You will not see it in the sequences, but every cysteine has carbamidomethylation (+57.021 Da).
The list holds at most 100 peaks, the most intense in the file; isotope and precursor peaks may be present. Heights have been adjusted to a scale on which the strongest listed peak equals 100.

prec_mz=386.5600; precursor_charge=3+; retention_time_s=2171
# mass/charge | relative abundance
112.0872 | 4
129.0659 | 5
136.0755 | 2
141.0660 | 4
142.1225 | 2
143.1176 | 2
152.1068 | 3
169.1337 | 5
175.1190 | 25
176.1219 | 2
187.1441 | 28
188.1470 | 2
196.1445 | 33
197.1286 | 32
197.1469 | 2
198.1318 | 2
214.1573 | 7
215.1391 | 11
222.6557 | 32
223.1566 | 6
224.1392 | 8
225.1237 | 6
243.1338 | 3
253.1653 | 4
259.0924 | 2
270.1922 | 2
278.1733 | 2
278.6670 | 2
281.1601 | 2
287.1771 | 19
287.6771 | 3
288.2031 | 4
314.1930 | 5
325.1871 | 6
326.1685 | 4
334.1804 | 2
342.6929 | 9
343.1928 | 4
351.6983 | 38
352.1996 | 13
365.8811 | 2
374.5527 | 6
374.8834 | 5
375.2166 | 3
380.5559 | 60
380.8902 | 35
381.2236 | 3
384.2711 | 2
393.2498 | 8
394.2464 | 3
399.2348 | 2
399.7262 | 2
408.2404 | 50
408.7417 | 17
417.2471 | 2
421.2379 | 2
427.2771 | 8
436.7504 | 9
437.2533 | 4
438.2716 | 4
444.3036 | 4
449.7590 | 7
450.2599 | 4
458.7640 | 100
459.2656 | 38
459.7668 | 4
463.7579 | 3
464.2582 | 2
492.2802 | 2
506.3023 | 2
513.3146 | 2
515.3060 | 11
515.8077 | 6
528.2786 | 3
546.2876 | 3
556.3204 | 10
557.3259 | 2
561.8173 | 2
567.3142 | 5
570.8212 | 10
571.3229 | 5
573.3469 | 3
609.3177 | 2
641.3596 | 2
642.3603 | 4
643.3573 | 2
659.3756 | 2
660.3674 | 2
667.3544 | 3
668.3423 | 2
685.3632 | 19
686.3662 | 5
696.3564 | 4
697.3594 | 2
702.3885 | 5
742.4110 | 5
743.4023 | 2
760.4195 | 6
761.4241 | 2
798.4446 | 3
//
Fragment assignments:
y1 +R	175.1190
y3 +LR	444.3036
y3^2	222.6557
y4 +Q(+0.98)	573.3469
y4^2	287.1771
y5 +E	702.3885
y5^2	351.6983
y6^2 +L	408.2404
y7^2 +T	458.7640
y8^2 +L	515.3060
b8^2	492.2802
y2-17	314.1930
y3-17	427.2771
y4-17	556.3204
y4-17^2	278.6670
y5-17	685.3632
y5-18^2	342.6929
y6-17	798.4446
y6-18^2	399.2348
y6-17^2	399.7262
y7-18^2	449.7590
y8-18^2	506.3023
b2-18	224.1392
b2-17	225.1237
b3-18	325.1871
b3-17	326.1685
b4-18	438.2716
b5-18	567.3142
b6-18	696.3564
a2	214.1573
precursor-18^3	380.5559
internal-LT-28	187.1441
internal-LT-18	197.1286
internal-LT	215.1391
internal-LE	243.1338
internal-EQ(+0.98)	259.0924
internal-LR	270.1922
internal-EQ(+0.98)LR	528.2786
imm(R-17)	112.0872
y1 isotope	176.1219
internal-LT-28 isotope	188.1470
internal-LT-18 isotope	198.1318
y3^2 isotope	223.1566
y4^2 isotope	287.6771
y5-18^2 isotope	343.1928
y5^2 isotope	352.1996
precursor-18^3 isotope	380.8902
precursor-18^3 2nd isotope	381.2236
y6^2 isotope	408.7417
y7-18^2 isotope	450.2599
y7^2 isotope	459.2656
y7^2 2nd isotope	459.7668
y8^2 isotope	515.8077
y4-17 isotope	557.3259
y5-17 isotope	686.3662
b6-18 isotope	697.3594
Best hit: QLTLEQ(+0.98)LRR
Match confidence: 99%
Other contenders: none in contention
Calculated mass: 1156.6564 Da
Mass error: +1.5 ppm
Bonds covered: 7 of 8
From protein: Coiled-coil domain-containing protein 6 (CCDC6, Q16204)
Position in protein: 189-197
Species: Homo sapiens
Observed mass: 1156.658 Da
Order not fixed by the main ion series: L7-R8

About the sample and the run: This sample is of Homo sapiens origin. Proteolytic enzyme: trypsin. The technique used to fragment the peptides was HCD.